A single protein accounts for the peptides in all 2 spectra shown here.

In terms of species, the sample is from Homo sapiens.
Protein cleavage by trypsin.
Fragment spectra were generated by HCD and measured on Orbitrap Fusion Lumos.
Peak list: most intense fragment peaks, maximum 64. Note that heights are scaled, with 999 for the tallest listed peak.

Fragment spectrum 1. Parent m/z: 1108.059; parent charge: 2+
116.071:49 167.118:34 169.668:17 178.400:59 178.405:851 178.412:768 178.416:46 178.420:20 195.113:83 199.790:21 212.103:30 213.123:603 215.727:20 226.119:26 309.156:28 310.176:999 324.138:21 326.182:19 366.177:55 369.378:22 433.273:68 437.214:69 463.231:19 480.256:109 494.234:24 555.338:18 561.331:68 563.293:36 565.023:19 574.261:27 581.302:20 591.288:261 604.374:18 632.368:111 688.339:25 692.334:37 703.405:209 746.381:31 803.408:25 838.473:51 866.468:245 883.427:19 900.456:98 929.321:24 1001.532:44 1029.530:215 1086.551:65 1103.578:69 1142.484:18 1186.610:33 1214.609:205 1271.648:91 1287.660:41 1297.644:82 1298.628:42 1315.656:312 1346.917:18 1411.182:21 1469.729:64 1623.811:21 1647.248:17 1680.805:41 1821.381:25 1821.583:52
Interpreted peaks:
| m/z | ion |
|---|---|
| 116.071 | y1 |
| 195.113 | y2-18 |
| 212.103 | int(GPG) |
| 213.123 | y2 |
| 226.119 | int(PQ) |
| 309.156 | int(PGPG) |
| 310.176 | y3 |
| 366.177 | int(PGPGG) |
| 433.273 | b1 |
| 437.214 | int(PGGPQ) |
| 463.231 | int(PGPGGP) |
| 561.331 | b2 |
| 604.374 | a3 |
| 632.368 | b3 |
| 703.405 | b4 |
| 746.381 | y8 |
| 803.408 | y9 |
| 838.473 | a5 |
| 866.468 | b5 |
| 883.427 | y10-17 |
| 900.456 | y10 |
| 1001.532 | a6 |
| 1029.530 | b6 |
| 1086.551 | b7 |
| 1186.610 | a8 |
| 1214.609 | b8 |
| 1287.660 | a9 |
| 1297.644 | b9-18 |
| 1298.628 | b9-17 |
| 1315.656 | b9 |
| 1469.729 | b11 |
| 1623.811 | b13 |
Best hit: [+304.2071]-QQAAYYGQTPGPGGPQPPP
Certainty: 0.99

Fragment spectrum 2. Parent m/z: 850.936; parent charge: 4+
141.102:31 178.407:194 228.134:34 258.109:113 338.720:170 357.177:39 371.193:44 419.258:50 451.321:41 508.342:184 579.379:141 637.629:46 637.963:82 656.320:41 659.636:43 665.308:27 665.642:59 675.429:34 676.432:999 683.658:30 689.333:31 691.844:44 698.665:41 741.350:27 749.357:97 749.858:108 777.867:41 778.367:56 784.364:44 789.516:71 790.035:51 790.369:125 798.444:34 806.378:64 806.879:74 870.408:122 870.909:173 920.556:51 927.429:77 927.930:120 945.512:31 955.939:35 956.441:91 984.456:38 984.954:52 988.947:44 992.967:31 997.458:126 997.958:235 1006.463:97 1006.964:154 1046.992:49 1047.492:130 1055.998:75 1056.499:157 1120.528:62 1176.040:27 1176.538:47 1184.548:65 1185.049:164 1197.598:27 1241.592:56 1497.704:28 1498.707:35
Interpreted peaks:
| m/z | ion |
|---|---|
| 228.134 | int(VQ) |
| 258.109 | int(QE) |
| 338.720 | y4(2+) |
| 357.177 | int(VQE) |
| 371.193 | int(QEI) |
| 419.258 | b2 |
| 451.321 | y1 |
| 508.342 | y2 |
| 579.379 | y3 |
| 656.320 | b10(2+) |
| 676.432 | y4 |
| 691.844 | b11(2+) |
| 749.357 | b12(2+) |
| 749.858 | b12(2+) 13C |
| 777.867 | b13(2+) |
| 778.367 | b13(2+) 13C |
| 789.516 | y5 |
| 798.444 | b6 |
| 806.378 | b14(2+) |
| 806.879 | b14(2+) 13C |
| 870.408 | b15(2+) |
| 870.909 | b15(2+) 13C |
| 920.556 | y6 |
| 927.429 | b16(2+) |
| 927.930 | b16(2+) 13C |
| 945.512 | b7 |
| 955.939 | b17(2+) |
| 997.458 | b18-18(2+) |
| 997.958 | b18-17(2+) |
| 1006.463 | b18(2+) |
| 1006.964 | b18(2+) 13C |
| 1046.992 | b19-18(2+) |
| 1047.492 | b19-17(2+) |
| 1055.998 | b19(2+) |
| 1056.499 | b19(2+) 13C |
| 1176.040 | b21-17(2+) |
| 1176.538 | b21-17(2+) 13C |
| 1184.548 | b21(2+) |
| 1185.049 | b21(2+) 13C |
| 1197.598 | b9 |
| 1497.704 | b12 |
| 1498.707 | b12 13C |
Best hit: [+304.2071]-GGPPGQFHDNAN[+0.9840]GGQNGTVQEIMIPAGK[+304.2071]
Certainty: 0.98

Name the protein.
Far upstream element-binding protein 2 (KHSRP, Q92945).

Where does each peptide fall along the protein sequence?
GGPPGQFHDNANGGQNGTVQEIMIPAGK (217-244), QQAAYYGQTPGPGGPQPPP (684-702).

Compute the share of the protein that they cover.
Together they cover 47 out of 711 residues (7%).